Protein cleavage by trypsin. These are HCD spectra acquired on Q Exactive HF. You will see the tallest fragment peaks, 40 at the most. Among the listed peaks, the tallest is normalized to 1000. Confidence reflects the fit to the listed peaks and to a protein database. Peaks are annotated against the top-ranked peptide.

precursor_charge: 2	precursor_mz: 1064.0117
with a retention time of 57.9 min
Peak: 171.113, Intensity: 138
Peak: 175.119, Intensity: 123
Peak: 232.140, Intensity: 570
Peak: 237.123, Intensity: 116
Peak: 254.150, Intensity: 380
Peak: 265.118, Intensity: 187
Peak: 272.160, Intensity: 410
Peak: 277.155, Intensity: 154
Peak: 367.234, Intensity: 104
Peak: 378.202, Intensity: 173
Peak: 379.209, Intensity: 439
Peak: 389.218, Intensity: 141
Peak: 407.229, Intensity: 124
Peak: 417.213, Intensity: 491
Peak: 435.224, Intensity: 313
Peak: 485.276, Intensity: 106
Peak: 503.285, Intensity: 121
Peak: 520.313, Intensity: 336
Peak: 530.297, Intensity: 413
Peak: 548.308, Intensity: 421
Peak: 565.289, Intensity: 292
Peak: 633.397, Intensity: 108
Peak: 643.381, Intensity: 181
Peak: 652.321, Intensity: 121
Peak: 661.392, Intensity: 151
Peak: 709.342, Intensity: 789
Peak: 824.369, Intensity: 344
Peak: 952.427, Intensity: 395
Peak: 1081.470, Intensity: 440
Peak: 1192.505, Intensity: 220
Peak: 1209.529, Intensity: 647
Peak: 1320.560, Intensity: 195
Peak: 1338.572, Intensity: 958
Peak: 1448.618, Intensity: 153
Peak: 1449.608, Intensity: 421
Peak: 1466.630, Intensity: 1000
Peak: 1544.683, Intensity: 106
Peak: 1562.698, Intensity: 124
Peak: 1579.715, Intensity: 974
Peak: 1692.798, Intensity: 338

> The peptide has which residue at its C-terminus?
R, that is, arginine.

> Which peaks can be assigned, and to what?
y1+ at 175.12 | y2+ at 232.14 | y3+ at 379.21 | y4+ at 565.29 | y5+ at 652.32 | y6+ at 709.34 | y7+ at 824.37 | y8+ at 952.43 | y9+ at 1081.47 | y10+ at 1209.53 | y11+ at 1338.57 | y12+ at 1466.63 | y13+ at 1579.72 | y14+ at 1692.80 | b2+ at 171.11 | b3+ at 272.16 | b4+ at 435.22 | b5+ at 548.31 | b6+ at 661.39 | y10-NH3+ at 1192.51 | y11-H2O+ at 1320.56 | y12-H2O+ at 1448.62 | y12-NH3+ at 1449.61 | y13-NH3+ at 1562.70 | b3-H2O+ at 254.15 | b4-H2O+ at 417.21 | b5-H2O+ at 530.30 | b6-H2O+ at 643.38 | a4+ at 407.23 | a5+ at 520.31 | a6+ at 633.40 | int. TY-CO at 237.12 | int. TY at 265.12 | int. YL at 277.16 | int. LTY at 378.20

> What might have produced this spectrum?
GLTYLLQEQEQDGSWFGR
How sure: firm, 99%

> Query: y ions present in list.
y1, y2, y3, y4, y5, y6, y7, y8, y9, y10, y11, y12, y13 and y14.

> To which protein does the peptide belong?
Squalene-hopene-cyclase (shc, P73914), residues 479 to 496.